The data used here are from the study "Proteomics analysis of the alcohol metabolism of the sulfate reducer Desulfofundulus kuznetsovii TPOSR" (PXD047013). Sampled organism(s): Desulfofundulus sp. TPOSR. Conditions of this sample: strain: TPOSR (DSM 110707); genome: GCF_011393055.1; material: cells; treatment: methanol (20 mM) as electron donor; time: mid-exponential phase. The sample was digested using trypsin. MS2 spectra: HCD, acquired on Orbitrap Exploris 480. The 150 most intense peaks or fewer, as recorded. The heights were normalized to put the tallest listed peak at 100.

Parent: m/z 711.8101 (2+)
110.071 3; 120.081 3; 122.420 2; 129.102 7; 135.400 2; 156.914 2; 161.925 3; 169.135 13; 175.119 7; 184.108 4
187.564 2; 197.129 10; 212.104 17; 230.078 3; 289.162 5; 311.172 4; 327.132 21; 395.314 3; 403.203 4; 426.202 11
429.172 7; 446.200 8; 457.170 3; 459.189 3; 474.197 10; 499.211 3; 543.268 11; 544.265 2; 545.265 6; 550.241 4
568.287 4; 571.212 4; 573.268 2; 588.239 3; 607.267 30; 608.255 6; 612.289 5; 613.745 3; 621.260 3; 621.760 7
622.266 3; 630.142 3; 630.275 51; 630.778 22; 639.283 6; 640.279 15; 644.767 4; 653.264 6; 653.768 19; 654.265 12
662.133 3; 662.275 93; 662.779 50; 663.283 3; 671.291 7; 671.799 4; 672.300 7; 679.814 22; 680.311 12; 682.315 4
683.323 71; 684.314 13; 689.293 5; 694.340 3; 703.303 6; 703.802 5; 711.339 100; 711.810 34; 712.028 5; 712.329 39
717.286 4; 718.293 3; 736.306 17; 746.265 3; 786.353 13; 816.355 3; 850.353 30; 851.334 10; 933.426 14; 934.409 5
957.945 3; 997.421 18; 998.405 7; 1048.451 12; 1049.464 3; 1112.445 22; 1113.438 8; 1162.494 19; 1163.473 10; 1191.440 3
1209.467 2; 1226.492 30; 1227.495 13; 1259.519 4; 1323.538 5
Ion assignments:
mz,ion
175.119,y1 +R
289.162,y2 +N
403.203,y3 +N
550.241,y4 +M[Oxidation]
607.267,y5 +G
736.306,y6 +E
850.353,y7 +N
997.421,y8 +F
499.211,y8^2+
1112.445,y9 +D
1226.492,y10 +N
613.745,y10^2+
1323.538,y11 +P
662.275,y11^2+
197.129,b2 +VP
311.172,b3 +N
426.202,b4 +D
573.268,b5 +F
816.355,b7 +NE
543.268,y5-CH4SO
786.353,y7-CH4SO
933.426,y8-CH4SO
1048.451,y9-CH4SO
1162.494,y10-CH4SO
1209.467,y10-NH3
630.275,y11-CH4SO^2+
653.264,y11-H2O^2+
653.768,y11-NH3^2+
169.135,a2
679.814,precursor-CH4SO^2+
703.303,precursor-NH3^2+
711.810,precursor^2+
184.108,PN-CO internal
212.104,PN internal
230.078,ND internal
327.132,PND internal
474.197,PNDF internal
588.239,PNDFN internal
717.286,PNDFNE internal
120.081,Imm-F
630.778,y11-CH4SO^2+ isotope
654.265,y11-NH3^2+ isotope
662.779,y11^2+ isotope
663.283,y11^2+ 2nd isotope
680.311,precursor-CH4SO^2+ isotope
703.802,precursor-NH3^2+ isotope
718.293,PNDFNE internal isotope
1049.464,y9-CH4SO isotope
1227.495,y10 isotope
Top candidate: VPNDFNEGM[Oxidation]NNR
Probability correct: 0.99
Modified residues: oxidation on M9 | Formula: C57H87N19O22S | Neutral mass: 1421.606 Da | Order not fixed by the main ion series: none